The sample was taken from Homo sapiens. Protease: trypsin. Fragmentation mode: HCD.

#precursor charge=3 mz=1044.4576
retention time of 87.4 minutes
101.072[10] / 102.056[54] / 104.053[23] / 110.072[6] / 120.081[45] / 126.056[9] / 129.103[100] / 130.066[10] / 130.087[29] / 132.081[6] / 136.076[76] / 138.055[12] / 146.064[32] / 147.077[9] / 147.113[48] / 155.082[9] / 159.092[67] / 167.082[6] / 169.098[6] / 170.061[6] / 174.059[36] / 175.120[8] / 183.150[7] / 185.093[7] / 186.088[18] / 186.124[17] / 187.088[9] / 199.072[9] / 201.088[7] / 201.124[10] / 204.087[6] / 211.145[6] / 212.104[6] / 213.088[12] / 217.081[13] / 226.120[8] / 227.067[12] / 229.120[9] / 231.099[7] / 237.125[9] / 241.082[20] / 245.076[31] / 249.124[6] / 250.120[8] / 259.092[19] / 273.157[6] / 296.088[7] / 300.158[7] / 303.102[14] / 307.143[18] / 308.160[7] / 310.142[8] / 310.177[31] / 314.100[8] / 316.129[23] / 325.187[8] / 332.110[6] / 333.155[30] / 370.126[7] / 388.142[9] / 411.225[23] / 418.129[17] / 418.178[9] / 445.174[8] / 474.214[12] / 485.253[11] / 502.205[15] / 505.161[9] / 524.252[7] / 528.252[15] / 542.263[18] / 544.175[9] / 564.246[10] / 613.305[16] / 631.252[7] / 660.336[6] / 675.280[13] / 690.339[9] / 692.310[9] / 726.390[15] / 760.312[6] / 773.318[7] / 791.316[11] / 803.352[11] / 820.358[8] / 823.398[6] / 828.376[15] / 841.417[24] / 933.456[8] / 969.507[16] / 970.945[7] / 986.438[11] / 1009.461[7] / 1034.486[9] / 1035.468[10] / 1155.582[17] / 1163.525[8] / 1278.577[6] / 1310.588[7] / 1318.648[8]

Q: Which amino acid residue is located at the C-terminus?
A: Lysine [K].

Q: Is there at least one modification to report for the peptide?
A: Yes, this peptide has acetylation on the N-terminus.

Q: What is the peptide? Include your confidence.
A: (+42.01)-MEDSGKTFSSEEEEANYWKDLAMTYK
Confidence in the match: 99%

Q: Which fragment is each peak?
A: y1-H2O (129.10), immonium Y (136.08), immonium W (159.09), immonium E (102.06), y1 (147.11), immonium F (120.08), b1 (174.06), a1 (146.06), y2 (310.18), ED internal (245.08), y1-NH3 (130.09), y7 (841.42), y3 (411.23), immonium M (104.05), EE-H2O internal (241.08), EE internal (259.09), AN internal (186.09), y4 (542.26), y9 (1155.58), b3 (418.13), GK internal (186.12), y5 (613.31), y8 (969.51), y6 (726.39), b2 (303.10), SE internal (217.08), ED-H2O internal (227.07), b7 (791.32), y8^2 (485.25), DL-CO internal (201.12), SE-H2O internal (199.07), y2-NH3^2 (147.08), DL internal (229.12), b5-H2O (544.18), b4 (505.16), EDS-H2O internal (314.10), y10 (1318.65), EE-CO internal (231.10), b7-H2O (773.32), DLA internal (300.16), EA internal (201.09), y4-H2O (524.25), EDS internal (332.11), TF internal (249.12), y7-H2O (823.40), SGK internal (273.16)

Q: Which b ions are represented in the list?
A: b1, b2, b3, b4 and b7.

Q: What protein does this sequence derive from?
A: Nuclear distribution protein nudE homolog 1 (NDE1, Q9NXR1), residues 1 to 26.

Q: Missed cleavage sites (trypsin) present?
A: 2 missed, following K6 and K19.